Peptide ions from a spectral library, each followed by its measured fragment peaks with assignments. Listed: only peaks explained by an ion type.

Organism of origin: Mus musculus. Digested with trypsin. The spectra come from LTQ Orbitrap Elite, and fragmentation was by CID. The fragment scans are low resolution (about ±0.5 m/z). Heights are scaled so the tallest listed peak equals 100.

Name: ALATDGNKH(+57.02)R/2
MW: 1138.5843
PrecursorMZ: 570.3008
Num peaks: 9
175.2 25 y1
185.2 19 b2
256.3 32 b3
369.4 17 y2
497.5 35 y3
643.6 53 b7
771.6 100 b8
772.6 14 b8+i
965.9 18 b9
Conf.: 85%